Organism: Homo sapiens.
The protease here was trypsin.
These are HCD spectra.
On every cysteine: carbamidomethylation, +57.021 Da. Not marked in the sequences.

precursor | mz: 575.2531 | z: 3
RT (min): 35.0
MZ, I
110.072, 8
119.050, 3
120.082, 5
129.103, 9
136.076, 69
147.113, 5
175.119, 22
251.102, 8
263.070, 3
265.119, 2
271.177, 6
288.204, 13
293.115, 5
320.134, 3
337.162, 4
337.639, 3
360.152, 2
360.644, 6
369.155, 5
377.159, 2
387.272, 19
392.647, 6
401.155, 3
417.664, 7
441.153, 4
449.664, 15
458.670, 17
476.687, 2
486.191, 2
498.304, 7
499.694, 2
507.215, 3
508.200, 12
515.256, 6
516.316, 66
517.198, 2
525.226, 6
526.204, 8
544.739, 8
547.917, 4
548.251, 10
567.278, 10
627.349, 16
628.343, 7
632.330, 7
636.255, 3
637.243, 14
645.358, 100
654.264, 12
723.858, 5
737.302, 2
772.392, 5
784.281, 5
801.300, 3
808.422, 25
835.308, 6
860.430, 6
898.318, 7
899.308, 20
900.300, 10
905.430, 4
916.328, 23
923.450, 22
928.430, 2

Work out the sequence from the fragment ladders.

The precursor ion at m/z 575.2531 carries charge 3+, so its neutral mass is 1722.737 Da.

Beginning at water plus a proton (19.018), read the y ions from the C-terminus:
y1 175.119: +156.101 = R
y2 288.204: +113.085 = L/I
y3 387.272: +99.068 = V
y4 516.316: +129.044 = E
y5 645.358: +129.042 = E
y6 808.422: +163.064 = Y
y7 923.450: +115.028 = D
What remains between the final y ion and the whole peptide (MH+)? 800.29 = a gap, left open

b ions, from the N-terminus, starting at a proton (1.007):
b(n) 337.162: +336.155 = a gap, left open
b(n) 525.226: +188.064 = maybe G + M, or S + T; order not shown
b(n) 654.264: +129.038 = E
b(n) 801.300: +147.036 = M(+15.99)
b(n) 916.328: +115.028 = D

Together the steps give {336.155}{188.064}EM(+15.99)DYEEVLR, with each open stretch written as its mass. L is written for L/I.

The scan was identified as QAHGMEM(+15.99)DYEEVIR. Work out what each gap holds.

336.155: QAH, 336.155 by calculation
188.064: GM, 188.062 by calculation
The peptide's calculated mass is 1722.734 Da.

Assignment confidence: 99%
Peaks accounted for: [(645.358, "y5"), (136.076, "Imm-Y"), (516.316, "y4"), (808.422, "y6"), (916.328, "b8"), (175.119, "y1"), (923.450, "y7"), (899.308, "b8-NH3"), (387.272, "y3"), (458.670, "b8++"), (627.349, "y5-H2O"), (449.664, "b8-H2O++"), (637.243, "b6-NH3"), (288.204, "y2"), (654.264, "b6"), (508.200, "b5-NH3"), (110.072, "Imm-H"), (898.318, "b8-H2O"), (498.304, "y4-H2O"), (392.647, "b7-NH3++"), (271.177, "y2-NH3"), (525.226, "b5"), (293.115, "internal YE"), (784.281, "b7-NH3"), (905.430, "y7-H2O"), (337.162, "b3"), (507.215, "b5-H2O"), (636.255, "b6-H2O"), (263.070, "internal M(+15.99)D"), (320.134, "b3-NH3"), (801.300, "b7"), (401.155, "b7++"), (265.119, "internal YE-CO"), (737.302, "b7-CH4SO"), (377.159, "b4-NH3")]